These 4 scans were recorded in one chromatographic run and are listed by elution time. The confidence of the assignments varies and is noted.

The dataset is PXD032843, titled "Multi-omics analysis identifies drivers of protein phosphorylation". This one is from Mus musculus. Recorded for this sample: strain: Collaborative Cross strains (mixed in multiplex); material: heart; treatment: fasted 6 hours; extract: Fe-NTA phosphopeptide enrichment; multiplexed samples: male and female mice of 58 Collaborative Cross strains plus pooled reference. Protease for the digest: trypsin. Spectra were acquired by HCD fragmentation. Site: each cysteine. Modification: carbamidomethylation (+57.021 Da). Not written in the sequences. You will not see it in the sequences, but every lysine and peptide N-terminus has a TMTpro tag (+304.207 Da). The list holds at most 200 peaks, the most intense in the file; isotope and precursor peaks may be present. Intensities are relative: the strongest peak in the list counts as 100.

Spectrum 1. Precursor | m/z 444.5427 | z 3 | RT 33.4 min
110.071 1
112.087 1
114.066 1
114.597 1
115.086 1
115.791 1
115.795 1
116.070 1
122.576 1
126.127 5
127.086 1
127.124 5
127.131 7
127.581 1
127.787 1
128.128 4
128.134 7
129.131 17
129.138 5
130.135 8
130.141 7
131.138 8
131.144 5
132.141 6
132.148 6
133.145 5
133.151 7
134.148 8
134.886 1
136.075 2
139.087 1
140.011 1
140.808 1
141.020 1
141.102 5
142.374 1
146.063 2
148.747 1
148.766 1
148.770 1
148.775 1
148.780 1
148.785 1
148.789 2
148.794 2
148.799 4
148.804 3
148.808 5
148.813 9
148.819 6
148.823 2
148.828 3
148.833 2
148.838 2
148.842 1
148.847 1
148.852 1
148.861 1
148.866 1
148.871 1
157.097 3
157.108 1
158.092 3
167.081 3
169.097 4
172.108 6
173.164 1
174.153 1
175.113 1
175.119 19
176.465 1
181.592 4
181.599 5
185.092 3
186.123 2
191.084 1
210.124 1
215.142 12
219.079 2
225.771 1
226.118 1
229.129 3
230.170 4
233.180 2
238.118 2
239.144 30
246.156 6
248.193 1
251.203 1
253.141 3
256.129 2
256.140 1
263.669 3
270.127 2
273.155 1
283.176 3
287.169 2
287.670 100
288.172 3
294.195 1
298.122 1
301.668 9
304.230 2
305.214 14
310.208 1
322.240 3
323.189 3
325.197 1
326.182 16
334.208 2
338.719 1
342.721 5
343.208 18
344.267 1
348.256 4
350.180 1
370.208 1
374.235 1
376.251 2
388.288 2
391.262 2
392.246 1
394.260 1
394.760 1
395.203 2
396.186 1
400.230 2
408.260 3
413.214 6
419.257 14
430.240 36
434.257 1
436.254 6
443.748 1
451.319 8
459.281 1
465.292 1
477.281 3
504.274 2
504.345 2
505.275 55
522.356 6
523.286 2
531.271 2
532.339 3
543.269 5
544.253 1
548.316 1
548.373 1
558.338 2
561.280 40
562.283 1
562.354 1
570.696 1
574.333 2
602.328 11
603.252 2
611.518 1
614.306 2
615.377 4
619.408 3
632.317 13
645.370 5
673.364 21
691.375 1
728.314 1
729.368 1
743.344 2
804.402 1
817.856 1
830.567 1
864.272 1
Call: MS[Phospho]PAMSPAR
Confidence: firm
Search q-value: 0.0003
Neutral mass: 1330.606 Da
Ions assigned: 112.09 [R-17 immonium], 126.13 [reporter], 127.12 [reporter], 127.13 [reporter], 128.13 [reporter], 128.13 [reporter], 129.13 [reporter], 129.14 [reporter], 130.14 [reporter], 130.14 [reporter], 131.14 [reporter], 131.14 [reporter], 132.14 [reporter], 132.15 [reporter], 133.15 [reporter], 133.15 [reporter], 134.15 [reporter], 141.10 [internal-PA-28], 157.10 [internal-SP-28], 157.11 [y1-18], 158.09 [y1-17], 167.08 [internal-SP-18], 169.10 [internal-PA], 172.11 [y3(2+)], 175.12 [y1], 185.09 [internal-SP], 191.08 [internal-MS-28], 219.08 [internal-MS], 229.13 [y2-17], 238.12 [internal-SPA-18], 246.16 [y2], 256.13 [internal-SPA], 305.21 [intact tag], 325.20 [y3-18], 326.18 [y3-17], 343.21 [y3], 408.26 [a1], 413.21 [y4-17], 430.24 [y4], 436.25 [b1], 505.28 [b2-98], 543.27 [y5-18], 544.25 [y5-17], 561.28 [y5], 562.28 [y5 13C], 602.33 [b3-98], 603.25 [b2], 614.31 [y6-18], 632.32 [y6], 673.36 [b4-98], 729.37 [y7], 804.40 [b5-98]

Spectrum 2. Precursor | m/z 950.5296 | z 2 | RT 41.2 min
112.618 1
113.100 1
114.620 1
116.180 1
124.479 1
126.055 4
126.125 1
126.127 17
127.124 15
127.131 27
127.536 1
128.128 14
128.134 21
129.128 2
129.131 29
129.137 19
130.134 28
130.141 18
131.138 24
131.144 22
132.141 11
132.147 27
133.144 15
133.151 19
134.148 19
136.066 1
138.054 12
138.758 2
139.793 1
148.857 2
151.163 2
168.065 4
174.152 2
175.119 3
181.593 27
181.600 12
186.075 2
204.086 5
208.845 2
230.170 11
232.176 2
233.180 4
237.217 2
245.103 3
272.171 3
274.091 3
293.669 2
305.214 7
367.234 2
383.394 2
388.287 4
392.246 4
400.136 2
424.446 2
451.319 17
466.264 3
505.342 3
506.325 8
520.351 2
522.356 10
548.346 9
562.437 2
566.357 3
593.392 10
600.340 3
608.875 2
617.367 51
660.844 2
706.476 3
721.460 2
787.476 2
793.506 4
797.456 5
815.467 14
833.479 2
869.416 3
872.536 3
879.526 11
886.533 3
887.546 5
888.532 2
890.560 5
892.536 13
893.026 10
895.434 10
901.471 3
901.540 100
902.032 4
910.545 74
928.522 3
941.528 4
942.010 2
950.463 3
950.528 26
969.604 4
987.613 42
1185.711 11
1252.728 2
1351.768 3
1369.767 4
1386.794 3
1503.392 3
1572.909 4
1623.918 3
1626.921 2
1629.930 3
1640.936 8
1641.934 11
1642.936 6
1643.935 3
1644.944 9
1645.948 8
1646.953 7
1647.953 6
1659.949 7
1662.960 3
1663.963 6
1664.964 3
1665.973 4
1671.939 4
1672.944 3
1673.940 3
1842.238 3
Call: SRS[Phospho]PTPPSIAAK
Confidence: firm
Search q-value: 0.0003
Neutral mass: 1899.045 Da
Ions assigned: 126.13 [reporter], 126.13 [reporter], 127.12 [reporter], 127.13 [reporter], 128.13 [reporter], 128.13 [reporter], 129.13 [reporter], 129.13 [reporter], 129.14 [reporter], 130.13 [reporter], 130.14 [reporter], 131.14 [reporter], 131.14 [reporter], 132.14 [reporter], 132.15 [reporter], 133.14 [reporter], 133.15 [reporter], 134.15 [reporter], 305.21 [intact tag], 392.25 [b1], 451.32 [y1], 466.26 [internal-PPSIA], 520.35 [a2], 522.36 [y2], 548.35 [b2], 593.39 [y3], 617.37 [b3-98], 706.48 [y4], 793.51 [y5], 815.47 [b5-98], 890.56 [y6], 895.43 [b5-18], 901.54 [precursor-98(2+)], 941.53 [precursor-18(2+)], 942.01 [precursor-17(2+)], 950.53 [precursor(2+)], 969.60 [y7-18], 987.61 [y7], 1185.71 [y9], 1351.77 [b11-98]

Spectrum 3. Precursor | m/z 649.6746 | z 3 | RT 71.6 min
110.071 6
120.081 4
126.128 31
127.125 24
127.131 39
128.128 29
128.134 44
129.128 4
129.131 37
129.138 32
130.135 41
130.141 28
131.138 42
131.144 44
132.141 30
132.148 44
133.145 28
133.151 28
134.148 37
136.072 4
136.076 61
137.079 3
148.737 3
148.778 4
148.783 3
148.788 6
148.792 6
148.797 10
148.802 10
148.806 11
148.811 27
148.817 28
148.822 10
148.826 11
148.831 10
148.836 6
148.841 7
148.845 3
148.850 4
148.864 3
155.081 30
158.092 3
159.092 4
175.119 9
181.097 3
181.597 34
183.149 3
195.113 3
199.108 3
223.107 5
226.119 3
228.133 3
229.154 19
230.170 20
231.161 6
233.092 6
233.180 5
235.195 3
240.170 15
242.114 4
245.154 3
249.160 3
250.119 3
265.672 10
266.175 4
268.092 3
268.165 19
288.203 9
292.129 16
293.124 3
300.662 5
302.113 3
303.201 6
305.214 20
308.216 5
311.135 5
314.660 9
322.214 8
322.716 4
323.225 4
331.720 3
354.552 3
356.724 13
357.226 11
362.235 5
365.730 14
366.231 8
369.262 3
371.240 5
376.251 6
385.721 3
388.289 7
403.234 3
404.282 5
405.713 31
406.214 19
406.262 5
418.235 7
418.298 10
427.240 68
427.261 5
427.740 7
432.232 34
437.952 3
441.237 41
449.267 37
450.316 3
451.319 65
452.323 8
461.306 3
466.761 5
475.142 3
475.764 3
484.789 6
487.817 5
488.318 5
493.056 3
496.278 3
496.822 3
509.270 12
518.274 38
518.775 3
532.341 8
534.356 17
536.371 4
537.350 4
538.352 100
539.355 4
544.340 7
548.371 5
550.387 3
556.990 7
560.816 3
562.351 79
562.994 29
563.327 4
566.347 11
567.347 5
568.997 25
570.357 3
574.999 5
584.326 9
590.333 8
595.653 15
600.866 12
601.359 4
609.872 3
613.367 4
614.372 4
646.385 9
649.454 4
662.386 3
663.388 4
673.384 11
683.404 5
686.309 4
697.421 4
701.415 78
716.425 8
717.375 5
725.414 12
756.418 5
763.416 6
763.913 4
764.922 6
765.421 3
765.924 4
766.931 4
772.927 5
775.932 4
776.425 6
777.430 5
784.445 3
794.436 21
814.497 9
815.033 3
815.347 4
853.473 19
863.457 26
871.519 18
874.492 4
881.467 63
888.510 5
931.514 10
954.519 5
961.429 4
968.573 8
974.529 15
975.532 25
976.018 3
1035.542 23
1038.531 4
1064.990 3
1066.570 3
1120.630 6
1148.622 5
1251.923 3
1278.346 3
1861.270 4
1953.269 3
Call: GSIYS[Phospho]SPGLYSK
Confidence: tentative
Alternatives: GSIYSS[Phospho]PGLYSK - speculative
The doubt is over which residue is modified.
Neutral mass: 1946.002 Da
Ions assigned (first sequence): 126.13 [reporter], 127.13 [reporter], 127.13 [reporter], 128.13 [reporter], 128.13 [reporter], 129.13 [reporter], 129.13 [reporter], 129.14 [reporter], 130.14 [reporter], 130.14 [reporter], 131.14 [reporter], 131.14 [reporter], 132.14 [reporter], 132.15 [reporter], 133.15 [reporter], 133.15 [reporter], 134.15 [reporter], 136.08 [Y immonium], 137.08 [Y immonium 13C], 242.11 [internal-SPG], 268.17 [internal-PGL], 305.21 [intact tag], 362.24 [b1], 427.26 [y5-18(2+)], 449.27 [b2], 451.32 [y1], 452.32 [y1 13C], 484.79 [y6(2+)], 534.36 [a3], 538.35 [y2], 539.36 [y2 13C], 544.34 [b3-18], 562.35 [b3], 683.40 [y3-18], 697.42 [a4], 701.42 [y3], 725.41 [b4], 794.44 [b5-98], 814.50 [y4], 871.52 [y5], 881.47 [b6-98], 961.43 [b6-18], 968.57 [y6], 1035.54 [b8-98], 1148.62 [b9-98]

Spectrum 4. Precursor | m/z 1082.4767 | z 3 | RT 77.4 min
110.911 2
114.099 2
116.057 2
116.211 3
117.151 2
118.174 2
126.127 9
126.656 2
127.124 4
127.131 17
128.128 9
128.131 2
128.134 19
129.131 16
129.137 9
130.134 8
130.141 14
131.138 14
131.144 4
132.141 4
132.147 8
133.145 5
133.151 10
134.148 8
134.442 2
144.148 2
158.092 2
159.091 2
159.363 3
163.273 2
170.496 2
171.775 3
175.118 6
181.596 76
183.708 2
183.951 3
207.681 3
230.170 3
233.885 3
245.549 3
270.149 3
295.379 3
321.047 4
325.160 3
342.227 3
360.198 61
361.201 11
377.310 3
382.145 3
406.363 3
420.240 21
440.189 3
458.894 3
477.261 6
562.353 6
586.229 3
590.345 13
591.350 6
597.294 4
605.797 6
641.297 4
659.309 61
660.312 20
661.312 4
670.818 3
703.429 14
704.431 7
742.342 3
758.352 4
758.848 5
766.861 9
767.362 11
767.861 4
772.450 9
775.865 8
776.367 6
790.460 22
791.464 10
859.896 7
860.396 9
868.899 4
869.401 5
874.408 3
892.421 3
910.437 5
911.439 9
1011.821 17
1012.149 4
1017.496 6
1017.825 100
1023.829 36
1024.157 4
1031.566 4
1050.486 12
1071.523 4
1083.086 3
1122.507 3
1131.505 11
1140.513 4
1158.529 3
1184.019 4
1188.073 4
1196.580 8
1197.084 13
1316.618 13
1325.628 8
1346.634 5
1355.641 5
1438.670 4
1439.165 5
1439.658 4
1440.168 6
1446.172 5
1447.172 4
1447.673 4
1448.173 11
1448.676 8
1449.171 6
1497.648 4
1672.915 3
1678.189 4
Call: DGLLSPGS[Phospho]WNGEPGGEGSRPAT[Phospho]PSDGAGR
Confidence: fair
Alternatives: DGLLS[Phospho]PGSWNGEPGGEGSRPAT[Phospho]PSDGAGR - speculative
The doubt is over which residue is modified.
Neutral mass: 3244.408 Da
Ions assigned (first sequence): 126.13 [reporter], 127.12 [reporter], 127.13 [reporter], 128.13 [reporter], 128.13 [reporter], 128.13 [reporter], 129.13 [reporter], 129.14 [reporter], 130.13 [reporter], 130.14 [reporter], 131.14 [reporter], 131.14 [reporter], 132.14 [reporter], 132.15 [reporter], 133.15 [reporter], 133.15 [reporter], 134.15 [reporter], 158.09 [y1-17], 159.09 [W immonium], 175.12 [y1], 360.20 [y4], 361.20 [y4 13C], 420.24 [b1], 477.26 [b2], 562.35 [a3], 590.35 [b3], 591.35 [b3 13C], 605.80 [y13-98(2+)], 641.30 [y7-18], 659.31 [y7], 660.31 [y7 13C], 661.31 [y7 13C2], 703.43 [b4], 704.43 [b4 13C], 742.34 [y8-98], 772.45 [b5-18], 775.87 [y17-98(2+)], 776.37 [y17-98(2+) 13C], 790.46 [b5], 791.46 [b5 13C], 868.90 [y19-98(2+)], 869.40 [y19-98(2+) 13C], 910.44 [y10-98]